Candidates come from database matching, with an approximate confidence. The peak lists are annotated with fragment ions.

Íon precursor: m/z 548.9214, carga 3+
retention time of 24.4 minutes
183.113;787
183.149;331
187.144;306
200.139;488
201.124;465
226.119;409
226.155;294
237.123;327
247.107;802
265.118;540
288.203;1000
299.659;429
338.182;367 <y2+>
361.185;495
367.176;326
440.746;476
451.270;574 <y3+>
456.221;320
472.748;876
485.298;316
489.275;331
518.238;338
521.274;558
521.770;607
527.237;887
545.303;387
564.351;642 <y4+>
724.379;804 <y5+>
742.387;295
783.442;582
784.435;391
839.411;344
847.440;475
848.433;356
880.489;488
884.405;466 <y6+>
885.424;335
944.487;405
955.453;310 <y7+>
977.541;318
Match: HGK(cam)YM(ox)AC(cam)C(cam)LLYR
Confidence: low
Next best: (cam)-HGKYM(ox)AC(cam)C(cam)LLYR - very low; H(cam)GKYM(ox)AC(cam)C(cam)LLYR - very low
These differ only in where the modification sits.
Measured neutral mass: 1643.742 Da

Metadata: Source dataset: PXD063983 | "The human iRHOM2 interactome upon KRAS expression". This sample is of Homo sapiens origin. Anti-HA immunoprecipitation from DDM RIPA lysates; on-bead urea denaturation, TCEP/chloroacetamide, LysC/trypsin digest, HLB desalting; nanoLC C18 50 cm, 60 min gradient, Q Exactive DDA top10 HCD. Sample details: material: cells (anti-HA immunoprecipitate); genotype: HA-iRhom2 wild type; treatment: GFP control; medium: DMEM high glucose with 10% FBS; extract: anti-HA pull-down, on-bead tryptic digest. Protein cleavage by trypsin. Mass spectrometer: Q Exactive. Fragmentation method: HCD.